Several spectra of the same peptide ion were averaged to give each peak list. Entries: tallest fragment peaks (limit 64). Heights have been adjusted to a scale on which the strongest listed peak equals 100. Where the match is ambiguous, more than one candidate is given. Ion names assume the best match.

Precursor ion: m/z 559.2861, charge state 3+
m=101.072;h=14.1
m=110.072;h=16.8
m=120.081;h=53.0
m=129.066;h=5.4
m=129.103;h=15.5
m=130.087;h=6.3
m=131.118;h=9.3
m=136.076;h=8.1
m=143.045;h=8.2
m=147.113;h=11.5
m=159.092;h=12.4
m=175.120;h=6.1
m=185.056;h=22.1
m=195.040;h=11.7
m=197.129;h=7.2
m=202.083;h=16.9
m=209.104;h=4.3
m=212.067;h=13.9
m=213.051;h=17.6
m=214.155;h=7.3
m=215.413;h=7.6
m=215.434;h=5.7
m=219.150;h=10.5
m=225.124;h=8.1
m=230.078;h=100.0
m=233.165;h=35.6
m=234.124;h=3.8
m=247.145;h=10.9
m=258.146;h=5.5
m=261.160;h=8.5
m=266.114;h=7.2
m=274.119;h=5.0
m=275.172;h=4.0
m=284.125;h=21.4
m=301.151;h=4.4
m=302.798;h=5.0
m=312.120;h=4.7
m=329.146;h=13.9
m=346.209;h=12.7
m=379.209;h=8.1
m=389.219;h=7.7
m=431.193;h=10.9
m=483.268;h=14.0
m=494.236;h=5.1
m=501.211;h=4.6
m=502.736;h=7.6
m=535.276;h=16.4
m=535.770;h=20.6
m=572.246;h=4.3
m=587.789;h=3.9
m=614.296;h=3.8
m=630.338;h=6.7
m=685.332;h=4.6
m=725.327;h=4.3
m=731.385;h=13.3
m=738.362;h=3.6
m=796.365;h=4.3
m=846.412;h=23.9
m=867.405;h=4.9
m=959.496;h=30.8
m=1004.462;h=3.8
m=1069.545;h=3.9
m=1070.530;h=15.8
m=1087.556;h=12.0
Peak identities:
* 147.113 = y1 +K
* 275.172 = y2 +Q
* 346.209 = y3 +A
* 483.268 = y4 +H
* 630.338 = y5 +F
* 731.385 = y6 +T
* 846.412 = y7 +D
* 959.496 = y8 +L
* 1087.556 = y9 +Q
* 230.078 = b2 +DN
* 329.146 = b3 +V
* 129.103 = y1-H2O
* 130.087 = y1-NH3
* 258.146 = y2-NH3
* 1069.545 = y9-H2O
* 1070.530 = y9-NH3
* 535.276 = y9-H2O^2
* 535.770 = y9-NH3^2
* 212.067 = b2-H2O
* 213.051 = b2-NH3
* 312.120 = b3-NH3
* 202.083 = a2
* 301.151 = a3
* 209.104 = int(HA)
* 219.150 = int(VF-CO)
* 233.165 = int(FI-CO)
* 247.145 = int(VF)
* 261.160 = int(FI)
* 389.219 = int(FIQ)
* 501.211 = int(DTFH)
* 101.072 = Q immonium
* 110.072 = H immonium
* 120.081 = F immonium
Suggested sequence: DNVFIQLDTFHAQK
Probability: 99%
Modified residues: none; Chemical formula: C76H114N20O23; Share of listed intensity explained: 70%; Source protein: 2-oxo-tetronate isomerase (otnI, Q46891); Protein positions: 171-184; Species: Escherichia coli; Stretches of unproven order: D1-N2, F4-I5

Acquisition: Sample species: Escherichia coli. Fragmentation mode: HCD.